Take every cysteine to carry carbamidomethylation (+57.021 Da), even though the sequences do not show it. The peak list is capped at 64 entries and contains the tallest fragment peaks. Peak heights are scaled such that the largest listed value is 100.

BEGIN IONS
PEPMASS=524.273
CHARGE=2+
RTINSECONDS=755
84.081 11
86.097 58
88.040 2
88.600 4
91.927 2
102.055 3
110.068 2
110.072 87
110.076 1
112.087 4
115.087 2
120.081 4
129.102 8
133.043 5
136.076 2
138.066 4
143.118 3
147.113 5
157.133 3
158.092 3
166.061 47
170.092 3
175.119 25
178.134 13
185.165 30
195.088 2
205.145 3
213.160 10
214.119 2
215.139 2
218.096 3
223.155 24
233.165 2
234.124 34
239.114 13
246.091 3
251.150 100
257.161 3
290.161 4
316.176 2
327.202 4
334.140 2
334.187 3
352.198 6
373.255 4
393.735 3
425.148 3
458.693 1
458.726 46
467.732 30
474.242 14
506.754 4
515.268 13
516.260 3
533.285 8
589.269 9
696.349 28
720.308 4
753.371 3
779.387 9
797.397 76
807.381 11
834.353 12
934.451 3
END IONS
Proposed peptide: LHTYCVVR (almost certain)
Chemical formula: C46H74N14O12S
Intensity explained: 65%
Bond coverage: 6 of 7
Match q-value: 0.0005
Species: Acetivibrio thermocellus
Stretches of unproven order: none
Fragment ions: imm L/I at 86.097; imm H at 110.072; imm R-NH3 at 112.087; imm C(cam) at 133.043; imm Y at 136.076; y1-NH3 at 158.092; y1 at 175.119; a2 at 223.155; HT internal at 239.114; b2 at 251.150; y2-NH3 at 257.161; b3-H2O at 334.187; b3 at 352.198; y3 at 373.255; TYC internal at 425.148; y7-H2O 2+ at 458.726; y7 2+ at 467.732; y4-NH3 at 516.260; y4 at 533.285; y5 at 696.349; y6-H2O at 779.387; y6 at 797.397; y7 at 934.451

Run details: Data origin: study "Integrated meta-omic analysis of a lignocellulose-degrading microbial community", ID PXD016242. Experimental condition: organism: SEM1b microbial consortium (Ruminiclostridium thermocellum, Coprothermobacter proteolyticus, Methanothermobacter thermautotrophicus and others); material: cells from culture; medium: spruce cellulose medium; time: 13 h. The proteins were cleaved with trypsin. The instrument in this experiment was Q Exactive; ions were fragmented by HCD.